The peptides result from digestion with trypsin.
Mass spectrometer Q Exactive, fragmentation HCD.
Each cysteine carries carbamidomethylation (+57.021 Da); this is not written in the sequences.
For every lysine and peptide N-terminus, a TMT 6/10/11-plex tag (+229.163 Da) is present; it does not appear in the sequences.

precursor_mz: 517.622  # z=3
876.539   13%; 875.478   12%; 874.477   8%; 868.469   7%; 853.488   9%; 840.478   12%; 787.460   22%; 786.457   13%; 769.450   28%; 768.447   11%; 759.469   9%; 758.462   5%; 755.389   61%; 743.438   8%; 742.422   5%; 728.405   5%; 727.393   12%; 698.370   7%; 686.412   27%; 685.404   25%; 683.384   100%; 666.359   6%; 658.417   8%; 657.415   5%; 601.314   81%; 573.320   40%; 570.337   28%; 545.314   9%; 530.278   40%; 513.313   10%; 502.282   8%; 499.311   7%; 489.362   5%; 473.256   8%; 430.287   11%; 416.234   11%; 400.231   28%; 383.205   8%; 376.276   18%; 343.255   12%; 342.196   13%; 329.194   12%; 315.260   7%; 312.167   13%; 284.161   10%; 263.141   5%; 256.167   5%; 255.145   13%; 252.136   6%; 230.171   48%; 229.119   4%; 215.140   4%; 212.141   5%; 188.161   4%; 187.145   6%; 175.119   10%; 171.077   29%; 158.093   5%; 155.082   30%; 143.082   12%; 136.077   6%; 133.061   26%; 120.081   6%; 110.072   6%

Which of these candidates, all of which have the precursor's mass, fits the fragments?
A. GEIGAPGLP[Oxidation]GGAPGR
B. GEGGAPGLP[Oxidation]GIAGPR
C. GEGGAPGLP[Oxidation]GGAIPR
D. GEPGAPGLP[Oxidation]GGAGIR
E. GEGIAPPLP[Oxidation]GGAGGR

GEGGAPGLP[Oxidation]GIAGPR, listed as B.

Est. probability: 90%
Peak assignments: y1 175.119 | y3 329.194 | y4 400.231 | y5 513.313 | y6 570.337 | y7 683.384 | y7++ 342.196 | y9 853.488 | b2 416.234 | b3 473.256 | b4 530.278 | b5 601.314 | b6 698.370 | b7 755.389 | b8 868.469 | y1-NH3 158.093 | y2-NH3 255.145 | y3-NH3 312.167 | y4-NH3 383.205 | y7-NH3 666.359 | a4 502.282 | a5 573.320 | a7 727.393 | a8 840.478 | internal-P[Oxidation]G-CO 143.082 | internal-PG 155.082 | internal-P[Oxidation]G 171.077 | internal-GLP[Oxidation] 284.161 | whole tag 230.171